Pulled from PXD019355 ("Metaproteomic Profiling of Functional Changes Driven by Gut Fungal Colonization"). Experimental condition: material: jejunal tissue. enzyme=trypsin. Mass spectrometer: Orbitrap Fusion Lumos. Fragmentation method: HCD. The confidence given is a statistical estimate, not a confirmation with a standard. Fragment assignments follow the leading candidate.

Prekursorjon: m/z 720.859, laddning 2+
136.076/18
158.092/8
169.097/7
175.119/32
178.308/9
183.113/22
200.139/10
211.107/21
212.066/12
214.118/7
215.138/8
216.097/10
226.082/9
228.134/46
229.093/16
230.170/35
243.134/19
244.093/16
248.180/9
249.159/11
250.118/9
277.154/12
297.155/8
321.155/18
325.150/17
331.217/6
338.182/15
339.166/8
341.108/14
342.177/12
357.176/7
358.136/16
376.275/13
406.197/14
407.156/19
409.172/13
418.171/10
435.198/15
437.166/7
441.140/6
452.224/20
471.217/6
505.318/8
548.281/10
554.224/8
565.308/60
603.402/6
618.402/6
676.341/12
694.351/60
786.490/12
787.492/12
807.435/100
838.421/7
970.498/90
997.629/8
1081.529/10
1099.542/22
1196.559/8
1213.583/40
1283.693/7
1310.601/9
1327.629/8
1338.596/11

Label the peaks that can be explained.
136.076	imm(Y)
158.092	y1-NH3
175.119	y1
200.139	a2
211.107	b2-NH3
215.138	int. LE-CO
216.097	int. NE-CO
226.082	int. NE-H2O
228.134	b2
229.093	int. NN
243.134	int. LE
244.093	int. NE
249.159	int. YL-CO
277.154	int. YL
321.155	y2-NH3
325.150	b3-NH3
338.182	y2
339.166	y5-NH3 2+
342.177	b3
357.176	int. ELN
358.136	int. NNE
406.197	int. EYL
407.156	int. NEY
435.198	y3-NH3
452.224	y3
471.217	b4
548.281	y4-NH3
565.308	y4
676.341	y5-H2O
694.351	y5
807.435	y6
970.498	y7
1081.529	y8-H2O
1099.542	y8
1196.559	y9-NH3
1213.583	y9
1310.601	y10-NH3
1327.629	y10

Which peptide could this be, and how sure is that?
LNNEYLELNYR 0.99

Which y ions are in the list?
y1, y2, y3, y4, y5, y6, y7, y8, y9 and y10.

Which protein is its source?
Neprilysin (Mme, Q61391), residues 493 to 503.